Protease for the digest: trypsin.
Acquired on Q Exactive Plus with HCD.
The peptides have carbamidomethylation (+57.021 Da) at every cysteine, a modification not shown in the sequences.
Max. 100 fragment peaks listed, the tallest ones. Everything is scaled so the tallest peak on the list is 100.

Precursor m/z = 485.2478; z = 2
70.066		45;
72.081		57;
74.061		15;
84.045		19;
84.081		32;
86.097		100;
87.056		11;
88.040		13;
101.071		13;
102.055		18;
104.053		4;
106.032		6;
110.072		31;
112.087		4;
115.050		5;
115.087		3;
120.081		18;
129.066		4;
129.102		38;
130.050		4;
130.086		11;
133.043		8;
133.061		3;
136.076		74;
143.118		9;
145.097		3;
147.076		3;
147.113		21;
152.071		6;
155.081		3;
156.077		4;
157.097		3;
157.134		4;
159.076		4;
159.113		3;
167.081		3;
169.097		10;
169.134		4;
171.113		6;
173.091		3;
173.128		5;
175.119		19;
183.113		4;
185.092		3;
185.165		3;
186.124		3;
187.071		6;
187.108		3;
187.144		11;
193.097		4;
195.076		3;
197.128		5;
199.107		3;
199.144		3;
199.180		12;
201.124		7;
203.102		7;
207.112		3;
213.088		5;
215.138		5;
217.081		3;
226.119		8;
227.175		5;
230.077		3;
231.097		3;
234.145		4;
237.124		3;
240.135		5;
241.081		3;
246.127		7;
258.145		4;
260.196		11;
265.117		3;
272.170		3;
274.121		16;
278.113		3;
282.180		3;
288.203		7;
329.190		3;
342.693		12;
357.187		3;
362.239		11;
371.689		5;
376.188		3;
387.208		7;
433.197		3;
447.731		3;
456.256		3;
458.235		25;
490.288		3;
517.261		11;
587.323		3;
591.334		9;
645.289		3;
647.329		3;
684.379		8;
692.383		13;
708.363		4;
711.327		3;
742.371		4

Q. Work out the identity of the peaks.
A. [(74.061, "imm(T)"), (84.045, "imm(E-18)"), (84.081, "imm(K-17)"), (86.097, "imm(L/I)"), (87.056, "a2"), (102.055, "imm(E)"), (115.050, "b2"), (129.102, "y1-18"), (130.086, "y1-17"), (136.076, "imm(Y)"), (147.113, "y1"), (260.196, "y2"), (278.113, "b3"), (447.731, "y8-18(2+)"), (490.288, "y4"), (591.334, "y5"), (692.383, "y6")]

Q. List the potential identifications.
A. GGYTTTELK
Assignment confidence: 99%

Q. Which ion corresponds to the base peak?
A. The identity of the m/z 86.097 peak is imm(L/I): the immonium ion of leucine or isoleucine.

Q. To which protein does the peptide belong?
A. High cysteine membrane protein Group 2 (GL50803_0016842, A8BTL5, Giardia intestinalis), residues 507 to 515.

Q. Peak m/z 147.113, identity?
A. m/z 147.113 is assigned as y1, that is, the last residue (K), charge 1+.

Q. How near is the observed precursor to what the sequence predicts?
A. Error -0.4 ppm vs. calculated m/z 485.2480.